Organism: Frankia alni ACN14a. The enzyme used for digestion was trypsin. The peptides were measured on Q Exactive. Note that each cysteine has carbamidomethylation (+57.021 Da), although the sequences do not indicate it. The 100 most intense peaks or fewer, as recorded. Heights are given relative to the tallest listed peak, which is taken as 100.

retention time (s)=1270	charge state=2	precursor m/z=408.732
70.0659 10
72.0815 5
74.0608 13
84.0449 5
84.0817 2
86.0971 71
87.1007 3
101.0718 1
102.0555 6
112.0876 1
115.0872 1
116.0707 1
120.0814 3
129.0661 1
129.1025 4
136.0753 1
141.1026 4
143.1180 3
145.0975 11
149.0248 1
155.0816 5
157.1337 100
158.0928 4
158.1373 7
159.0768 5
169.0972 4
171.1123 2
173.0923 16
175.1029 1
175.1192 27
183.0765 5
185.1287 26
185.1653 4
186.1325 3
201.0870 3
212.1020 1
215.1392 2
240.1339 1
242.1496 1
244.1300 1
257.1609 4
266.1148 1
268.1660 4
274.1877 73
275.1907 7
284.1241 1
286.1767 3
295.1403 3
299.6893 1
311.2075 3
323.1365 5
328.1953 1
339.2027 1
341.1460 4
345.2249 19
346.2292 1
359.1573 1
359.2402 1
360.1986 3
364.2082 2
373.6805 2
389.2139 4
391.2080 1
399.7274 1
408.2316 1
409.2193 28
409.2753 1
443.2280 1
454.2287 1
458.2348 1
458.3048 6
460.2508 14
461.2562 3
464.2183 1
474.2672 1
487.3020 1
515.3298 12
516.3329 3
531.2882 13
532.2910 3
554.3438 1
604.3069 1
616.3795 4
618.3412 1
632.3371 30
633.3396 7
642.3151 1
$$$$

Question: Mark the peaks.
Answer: 175.1192 (y(1) +R), 274.1877 (y(2) +V), 389.2139 (y(3) +D), 460.2508 (y(4) +A), 531.2882 (y(5) +A), 632.3371 (y(6) +T), 185.1287 (b(2) +AI), 286.1767 (b(3) +T), 158.0928 (y(1)-NH3), 257.1609 (y(2)-NH3), 443.2280 (y(4)-NH3), 364.2082 (y(7)-H2O^2), 268.1660 (b(3)-H2O), 339.2027 (b(4)-H2O), 157.1337 (a(2)), 399.7274 (precursor-H2O^2), 145.0975 (internal-TA-CO), 155.0816 (internal-TA-H2O), 173.0923 (internal-TA), 215.1392 (internal-IT), 244.1300 (internal-TAA), 359.1573 (internal-TAAD), 72.0815 (V immonium), 74.0608 (T immonium), 86.0971 (L/I immonium), 112.0876 (R-NH3 immonium), 87.1007 (L/I immonium iso1), 158.1373 (a(2) iso1), 186.1325 (b(2) iso1), 275.1907 (y(2) iso1), 461.2562 (y(4) iso1), 532.2910 (y(5) iso1), 633.3396 (y(6) iso1)

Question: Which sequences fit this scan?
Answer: AITAADVR (0.95)